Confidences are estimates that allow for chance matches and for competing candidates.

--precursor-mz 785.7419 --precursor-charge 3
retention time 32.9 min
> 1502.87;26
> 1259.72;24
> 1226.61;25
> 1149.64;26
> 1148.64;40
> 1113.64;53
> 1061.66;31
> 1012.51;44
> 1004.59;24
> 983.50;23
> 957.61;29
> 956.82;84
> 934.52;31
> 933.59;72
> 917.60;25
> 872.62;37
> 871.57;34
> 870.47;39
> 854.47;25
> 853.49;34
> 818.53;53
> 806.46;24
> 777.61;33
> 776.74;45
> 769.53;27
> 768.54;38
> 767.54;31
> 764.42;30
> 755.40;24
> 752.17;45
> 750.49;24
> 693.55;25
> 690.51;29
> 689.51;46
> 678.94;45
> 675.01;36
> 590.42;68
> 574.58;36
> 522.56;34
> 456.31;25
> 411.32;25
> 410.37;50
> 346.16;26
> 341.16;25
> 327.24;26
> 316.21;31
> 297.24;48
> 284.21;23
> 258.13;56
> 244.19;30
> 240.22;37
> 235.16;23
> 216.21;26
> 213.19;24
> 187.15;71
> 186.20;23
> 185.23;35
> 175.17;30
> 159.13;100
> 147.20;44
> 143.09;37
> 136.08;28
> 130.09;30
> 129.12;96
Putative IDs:
#1 SVEQPAKLPDAASQDEVSSLRK: 0.99
Chemical formula: C99H167N29O37; Calculated mass: 2354.2078 Da; Precursor mass error: -1.7 ppm; Cleavages seen: 12 of 21; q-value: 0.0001; Source protein: SH3 domain-containing protein (A0A913WQF3); Residues whose order the peaks leave open: S1-V2, P5-A6, K7-L8, P9-A12, S18-R21
Labelled peaks:
129.12 → y1-H2O
147.20 → y1
159.13 → a2
187.15 → b2
316.21 → b3
590.42 → y5
689.51 → y6
752.17 → y14 2+
818.53 → y7
853.49 → b8
872.62 → y16 2+
933.59 → y8
934.52 → y8 13C
956.82 → y18 2+
1061.66 → y9
1148.64 → y10
1149.64 → y10 13C
1502.87 → y14

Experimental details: Source organism: Exaiptasia diaphana. The sample: material: host tissue fraction (symbionts removed). Digested with trypsin. The instrument in this experiment was Orbitrap Fusion Lumos; ions were fragmented by HCD. The fragment scans are low resolution (about ±0.5 m/z).